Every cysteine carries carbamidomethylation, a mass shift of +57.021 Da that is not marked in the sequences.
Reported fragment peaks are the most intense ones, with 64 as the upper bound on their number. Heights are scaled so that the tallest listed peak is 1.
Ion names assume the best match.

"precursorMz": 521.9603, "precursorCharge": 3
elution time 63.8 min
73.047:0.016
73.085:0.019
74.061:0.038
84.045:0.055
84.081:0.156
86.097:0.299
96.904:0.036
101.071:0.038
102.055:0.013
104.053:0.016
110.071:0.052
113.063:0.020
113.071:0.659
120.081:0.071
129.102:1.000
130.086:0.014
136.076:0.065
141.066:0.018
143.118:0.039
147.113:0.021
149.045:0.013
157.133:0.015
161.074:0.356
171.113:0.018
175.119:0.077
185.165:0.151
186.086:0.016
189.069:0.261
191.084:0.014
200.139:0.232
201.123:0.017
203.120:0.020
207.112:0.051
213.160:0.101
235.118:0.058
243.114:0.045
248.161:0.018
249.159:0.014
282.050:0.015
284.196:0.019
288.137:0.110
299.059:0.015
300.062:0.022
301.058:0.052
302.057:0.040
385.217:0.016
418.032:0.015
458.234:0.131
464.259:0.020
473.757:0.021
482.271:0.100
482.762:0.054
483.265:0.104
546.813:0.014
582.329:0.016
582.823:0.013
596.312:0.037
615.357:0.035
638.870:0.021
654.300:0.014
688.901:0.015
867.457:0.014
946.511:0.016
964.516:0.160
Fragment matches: 147.11 is y1 +K, 74.06 is y1^2, 248.16 is y2 +T, 385.22 is y3 +H, 482.27 is y4 +P, 596.31 is y5 +N, 867.46 is y8 +GTI, 964.52 is y9 +P, 482.76 is y9^2, 546.81 is y10^2 +K, 582.33 is y11^2 +A, 638.87 is y12^2 +L, 189.07 is b2 +GM, 288.14 is b3 +V, 129.10 is y1-H2O, 130.09 is y1-NH3, 464.26 is y4-H2O, 946.51 is y9-H2O, 473.76 is y9-H2O^2, 161.07 is a2, 284.20 is internal VLA, 84.08 is immonium K-NH3, 86.10 is immonium L/I, 104.05 is immonium M, 110.07 is immonium H
Interpretation: GMVLAKPGTINPHTK (confident)
Modifications: none
Error: -0.8 ppm
Bonds covered: 11 of 14
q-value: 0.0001
Observed mass: 1562.859 Da

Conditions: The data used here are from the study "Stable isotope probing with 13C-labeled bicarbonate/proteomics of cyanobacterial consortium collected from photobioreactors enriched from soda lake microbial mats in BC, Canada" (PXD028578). Sample conditions: organism: cyanobacterial consortium (Candidatus Phormidium alkaliphilum with heterotrophic bacteria); material: cell pellet; treatment: 13C-bicarbonate (2% 13C); setting: stirred photobioreactor, 16:8 h light:dark. The sample was digested using trypsin. The peptide ions were fragmented by HCD; the mass spectrometer was Q Exactive.